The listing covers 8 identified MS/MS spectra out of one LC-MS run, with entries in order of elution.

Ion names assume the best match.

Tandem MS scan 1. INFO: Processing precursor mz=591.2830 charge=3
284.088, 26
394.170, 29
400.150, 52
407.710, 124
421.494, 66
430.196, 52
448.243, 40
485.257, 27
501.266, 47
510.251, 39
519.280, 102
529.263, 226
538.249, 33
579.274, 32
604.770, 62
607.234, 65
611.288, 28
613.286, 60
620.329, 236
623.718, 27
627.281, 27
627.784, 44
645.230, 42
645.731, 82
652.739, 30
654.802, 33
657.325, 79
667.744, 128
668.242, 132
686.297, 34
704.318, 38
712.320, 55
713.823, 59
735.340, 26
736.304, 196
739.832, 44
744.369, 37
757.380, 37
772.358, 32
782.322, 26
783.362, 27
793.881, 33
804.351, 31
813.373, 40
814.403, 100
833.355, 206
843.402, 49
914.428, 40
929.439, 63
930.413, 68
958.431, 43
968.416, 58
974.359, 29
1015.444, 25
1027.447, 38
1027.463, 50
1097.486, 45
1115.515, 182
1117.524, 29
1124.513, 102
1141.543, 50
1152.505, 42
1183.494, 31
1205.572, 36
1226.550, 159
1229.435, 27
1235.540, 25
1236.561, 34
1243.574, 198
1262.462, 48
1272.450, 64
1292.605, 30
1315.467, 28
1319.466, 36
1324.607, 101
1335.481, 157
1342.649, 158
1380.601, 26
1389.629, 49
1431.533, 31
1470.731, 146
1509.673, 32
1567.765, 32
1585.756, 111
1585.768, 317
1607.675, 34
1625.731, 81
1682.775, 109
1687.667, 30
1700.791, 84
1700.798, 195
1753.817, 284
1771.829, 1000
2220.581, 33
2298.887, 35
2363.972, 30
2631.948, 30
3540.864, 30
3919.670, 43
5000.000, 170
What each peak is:
448.243,y4
519.280,y5
620.329,y6
757.380,y7
814.403,y8
407.710,y8(2+)
929.439,y9
1115.515,y10
1243.574,y11
1342.649,y12
1470.731,y13
1585.756,y14
1700.791,y15
430.196,b4
529.263,b5
657.325,b6
843.402,b7
958.431,b8
1015.444,b9
1152.505,b10
627.281,b11(2+)
1324.607,b12
1625.731,b15
813.373,b15(2+)
501.266,y5-H2O
1097.486,y10-H2O
1226.550,y11-NH3
613.286,y11-H2O(2+)
1567.765,y14-H2O
1682.775,y15-H2O
284.088,b3-H2O
1235.540,b11-H2O
704.318,b13-H2O(2+)
739.832,b14-H2O(2+)
804.351,b15-H2O(2+)
1124.513,a10
1771.829,p
Ranked matches:
1. ADDKVQWDGHTATAEK (confident)
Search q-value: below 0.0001

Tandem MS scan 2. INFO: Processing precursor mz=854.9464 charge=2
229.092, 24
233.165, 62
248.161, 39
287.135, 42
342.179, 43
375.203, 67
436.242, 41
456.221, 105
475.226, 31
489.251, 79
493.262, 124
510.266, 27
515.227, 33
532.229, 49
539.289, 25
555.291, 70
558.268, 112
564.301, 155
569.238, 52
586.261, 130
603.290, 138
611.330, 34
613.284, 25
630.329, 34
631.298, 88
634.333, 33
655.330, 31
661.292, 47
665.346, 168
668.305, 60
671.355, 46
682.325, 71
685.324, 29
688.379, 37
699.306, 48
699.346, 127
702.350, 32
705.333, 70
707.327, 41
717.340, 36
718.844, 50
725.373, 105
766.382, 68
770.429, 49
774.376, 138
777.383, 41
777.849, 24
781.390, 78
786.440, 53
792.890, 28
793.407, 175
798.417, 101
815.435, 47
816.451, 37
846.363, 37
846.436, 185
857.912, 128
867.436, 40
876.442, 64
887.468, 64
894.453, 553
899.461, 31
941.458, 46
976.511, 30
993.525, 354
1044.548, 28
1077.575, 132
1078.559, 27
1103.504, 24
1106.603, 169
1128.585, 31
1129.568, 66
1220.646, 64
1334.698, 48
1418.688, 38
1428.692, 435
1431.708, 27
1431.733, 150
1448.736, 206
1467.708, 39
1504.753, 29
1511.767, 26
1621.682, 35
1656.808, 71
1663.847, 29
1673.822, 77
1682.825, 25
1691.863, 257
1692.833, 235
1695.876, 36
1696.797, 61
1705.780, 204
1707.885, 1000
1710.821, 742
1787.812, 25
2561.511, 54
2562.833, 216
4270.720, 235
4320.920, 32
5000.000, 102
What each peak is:
248.161,y2
436.242,y4
493.262,y5
564.301,y6
665.346,y7
793.407,y8
894.453,y9
993.525,y10
1106.603,y11
1220.646,y12
1334.698,y13
1448.736,y14
375.203,b3
489.251,b4
603.290,b5
815.435,b7
1044.548,b9
876.442,y9-H2O
1431.708,y14-NH3
586.261,b5-NH3
699.346,b6-NH3
798.417,b7-NH3
899.461,b8-NH3
1128.585,b10-NH3
233.165,a2
846.436,p-NH3(2+)
342.179,internal INN
456.221,internal INNN
Ranked matches:
1. FINNNLVTQTAGSTTK (confident)
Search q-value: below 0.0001

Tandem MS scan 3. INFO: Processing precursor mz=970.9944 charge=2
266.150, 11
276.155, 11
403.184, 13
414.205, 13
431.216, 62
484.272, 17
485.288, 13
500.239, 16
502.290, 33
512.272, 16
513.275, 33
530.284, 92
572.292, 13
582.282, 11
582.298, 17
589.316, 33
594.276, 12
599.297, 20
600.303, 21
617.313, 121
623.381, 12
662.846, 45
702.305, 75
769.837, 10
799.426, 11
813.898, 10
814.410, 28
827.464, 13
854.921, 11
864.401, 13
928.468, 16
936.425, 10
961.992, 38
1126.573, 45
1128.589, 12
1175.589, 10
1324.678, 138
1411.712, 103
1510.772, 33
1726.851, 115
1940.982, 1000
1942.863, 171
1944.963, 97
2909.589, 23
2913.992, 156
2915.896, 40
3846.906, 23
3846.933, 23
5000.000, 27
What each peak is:
276.155,y2
702.305,y6
928.468,y8
1126.573,y10
1324.678,y12
662.846,y12(2+)
1411.712,y13
1510.772,y14
1726.851,y16
431.216,b4
530.284,b5
617.313,b6
854.921,y16-H2O(2+)
512.272,b5-H2O
599.297,b6-H2O
502.290,a5
589.316,a6
961.992,p-H2O(2+)
1940.982,p
403.184,internal TDVS
Ranked matches:
1. TLTDVSPTPTLISSHDEK (fairly confident)
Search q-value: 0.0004

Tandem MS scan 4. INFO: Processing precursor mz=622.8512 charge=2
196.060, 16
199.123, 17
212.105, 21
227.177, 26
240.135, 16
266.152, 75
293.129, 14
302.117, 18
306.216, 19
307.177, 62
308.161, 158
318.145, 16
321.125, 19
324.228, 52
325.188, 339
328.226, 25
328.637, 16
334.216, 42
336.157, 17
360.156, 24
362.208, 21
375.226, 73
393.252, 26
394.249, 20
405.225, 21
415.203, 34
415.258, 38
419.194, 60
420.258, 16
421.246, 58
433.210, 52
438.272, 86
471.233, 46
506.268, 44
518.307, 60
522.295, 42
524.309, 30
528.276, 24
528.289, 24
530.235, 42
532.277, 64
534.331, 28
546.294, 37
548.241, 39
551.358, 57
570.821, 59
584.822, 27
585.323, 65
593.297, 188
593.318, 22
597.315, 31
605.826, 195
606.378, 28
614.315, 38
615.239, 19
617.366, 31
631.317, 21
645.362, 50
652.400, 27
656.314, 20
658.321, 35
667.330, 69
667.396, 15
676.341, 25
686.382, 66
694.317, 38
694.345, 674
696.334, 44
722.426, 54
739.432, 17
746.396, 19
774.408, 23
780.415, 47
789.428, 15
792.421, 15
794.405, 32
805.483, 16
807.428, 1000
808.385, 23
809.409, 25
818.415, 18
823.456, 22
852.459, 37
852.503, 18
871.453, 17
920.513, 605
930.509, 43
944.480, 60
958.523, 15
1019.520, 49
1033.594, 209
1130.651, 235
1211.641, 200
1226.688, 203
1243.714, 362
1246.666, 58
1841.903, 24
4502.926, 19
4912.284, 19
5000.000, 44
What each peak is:
375.226,y3
506.268,y4
593.297,y5
694.345,y6
807.428,y7
920.513,y8
1033.594,y9
1130.651,y10
212.105,b2
325.188,b3
438.272,b4
551.358,b5
652.400,b6
739.432,b7
676.341,y6-H2O
789.428,y7-H2O
307.177,b3-H2O
308.161,b3-NH3
420.258,b4-H2O
421.246,b4-NH3
534.331,b5-NH3
852.459,b8-H2O
227.177,internal LI
324.228,internal PLI
328.226,internal IIT
415.258,internal IITS
419.194,internal TSMV
433.210,internal ITSM
Ranked matches:
1. NPLIITSMVEK (confident)
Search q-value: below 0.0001

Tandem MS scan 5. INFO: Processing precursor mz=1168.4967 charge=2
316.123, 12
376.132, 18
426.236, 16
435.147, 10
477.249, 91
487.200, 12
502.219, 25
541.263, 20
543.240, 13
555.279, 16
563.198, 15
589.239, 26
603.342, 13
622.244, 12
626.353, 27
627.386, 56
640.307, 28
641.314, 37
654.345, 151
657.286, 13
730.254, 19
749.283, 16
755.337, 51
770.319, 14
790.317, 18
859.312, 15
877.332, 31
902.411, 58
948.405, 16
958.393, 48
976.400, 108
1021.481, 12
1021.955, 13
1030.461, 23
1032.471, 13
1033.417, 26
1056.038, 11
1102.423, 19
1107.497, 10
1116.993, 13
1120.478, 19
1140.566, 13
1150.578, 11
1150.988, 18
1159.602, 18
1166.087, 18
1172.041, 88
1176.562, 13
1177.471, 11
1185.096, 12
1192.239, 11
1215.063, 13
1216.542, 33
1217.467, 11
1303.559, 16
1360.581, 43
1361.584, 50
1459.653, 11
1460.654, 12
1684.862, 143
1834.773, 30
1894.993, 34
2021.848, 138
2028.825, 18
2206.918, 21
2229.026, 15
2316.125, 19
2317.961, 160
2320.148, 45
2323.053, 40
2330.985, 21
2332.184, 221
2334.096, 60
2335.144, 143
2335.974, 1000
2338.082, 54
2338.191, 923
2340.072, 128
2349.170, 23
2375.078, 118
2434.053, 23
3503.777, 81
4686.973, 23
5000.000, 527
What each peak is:
477.249,y4
640.307,y5
755.337,y6
902.411,y7
1030.461,y8
1216.542,y10
1303.559,y11
1360.581,y12
1459.653,y13
1834.773,y16
2206.918,y18
316.123,b2
589.239,b4
749.283,b5
877.332,b6
976.400,b7
1033.417,b8
1177.471,b10
859.312,b6-H2O
958.393,b7-H2O
1102.423,b9-H2O
948.405,a7
2335.974,p
1361.584,y12 M+1
1460.654,y13 M+1
Ranked matches:
1. EWWSC[Carbamidomethyl]QVGSGEQFDYGC[Carbamidomethyl]LK (fairly confident)
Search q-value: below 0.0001

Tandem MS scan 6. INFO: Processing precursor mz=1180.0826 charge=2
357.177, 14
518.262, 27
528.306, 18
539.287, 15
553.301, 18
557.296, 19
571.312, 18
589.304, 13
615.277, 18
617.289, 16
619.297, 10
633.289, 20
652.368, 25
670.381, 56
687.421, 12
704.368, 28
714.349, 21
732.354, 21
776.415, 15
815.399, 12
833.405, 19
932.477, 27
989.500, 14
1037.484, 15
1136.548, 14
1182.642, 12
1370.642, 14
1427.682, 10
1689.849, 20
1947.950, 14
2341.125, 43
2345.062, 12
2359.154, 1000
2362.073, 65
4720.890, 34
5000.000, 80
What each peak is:
776.415,y7
1037.484,y9
1136.548,y10
1370.642,y12
1427.682,y13
714.349,y13(2+)
518.262,b5
633.289,b6
732.354,b7
833.405,b8
932.477,b9
989.500,b10
528.306,y5-NH3
615.277,b6-H2O
815.399,b8-H2O
2359.154,p
Ranked matches:
1. GPTYVDVTVGSFVC[Carbamidomethyl]TAC[Carbamidomethyl]SGLLR (fairly confident)
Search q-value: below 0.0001

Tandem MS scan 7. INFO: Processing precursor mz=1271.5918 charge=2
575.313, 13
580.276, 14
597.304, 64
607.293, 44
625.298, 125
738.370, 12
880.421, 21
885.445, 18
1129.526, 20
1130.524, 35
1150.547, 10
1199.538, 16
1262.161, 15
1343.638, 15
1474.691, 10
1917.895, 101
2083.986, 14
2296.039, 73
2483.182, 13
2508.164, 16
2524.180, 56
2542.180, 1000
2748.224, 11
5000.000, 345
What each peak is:
575.313,y5
738.370,y6
885.445,y7
1129.526,y9
1343.638,y11
1474.691,y12
1917.895,y17
2296.039,y21
625.298,b6
880.421,b9
1199.538,b12
607.293,b6-H2O
597.304,a6
2542.180,p
Ranked matches:
1. VFGTGYPSASTMTIDEFYESLAR (fairly confident)
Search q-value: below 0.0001

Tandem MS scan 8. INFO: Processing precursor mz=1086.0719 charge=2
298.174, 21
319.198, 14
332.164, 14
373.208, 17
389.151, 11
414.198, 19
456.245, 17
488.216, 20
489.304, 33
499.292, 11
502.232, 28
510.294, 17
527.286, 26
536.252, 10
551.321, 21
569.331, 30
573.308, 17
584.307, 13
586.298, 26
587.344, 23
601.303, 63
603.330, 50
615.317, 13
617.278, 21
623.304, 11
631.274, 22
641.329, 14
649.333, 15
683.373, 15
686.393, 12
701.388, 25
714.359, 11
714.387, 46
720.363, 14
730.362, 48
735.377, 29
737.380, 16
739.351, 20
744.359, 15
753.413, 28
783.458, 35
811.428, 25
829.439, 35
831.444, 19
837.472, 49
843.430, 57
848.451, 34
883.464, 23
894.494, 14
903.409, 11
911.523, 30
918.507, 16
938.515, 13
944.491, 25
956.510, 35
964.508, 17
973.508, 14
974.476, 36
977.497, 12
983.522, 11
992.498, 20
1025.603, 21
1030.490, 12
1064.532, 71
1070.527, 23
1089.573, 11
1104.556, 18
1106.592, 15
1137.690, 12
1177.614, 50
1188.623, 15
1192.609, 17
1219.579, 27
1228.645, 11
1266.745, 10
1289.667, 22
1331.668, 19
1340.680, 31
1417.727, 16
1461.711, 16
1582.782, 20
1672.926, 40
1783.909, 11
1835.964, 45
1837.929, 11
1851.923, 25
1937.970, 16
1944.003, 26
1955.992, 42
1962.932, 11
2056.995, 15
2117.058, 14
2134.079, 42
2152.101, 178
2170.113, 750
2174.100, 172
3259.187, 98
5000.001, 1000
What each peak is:
373.208,y3
617.278,y5
730.362,y6
944.491,y8
1188.623,y10
1289.667,y11
1417.727,y12
1944.003,y18
414.198,b4
527.286,b5
584.307,b6
641.329,b7
983.522,b10
586.298,y10-NH3(2+)
737.380,b8-NH3
499.292,a5
Ranked matches:
1. NIADLGGLQTMITLLDEPEK (fairly confident)
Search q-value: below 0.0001

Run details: organism=Adineta vaga. Recorded for this sample: material: whole animal soluble protein extract. Protease: trypsin. The measurements were made on timsTOF Pro.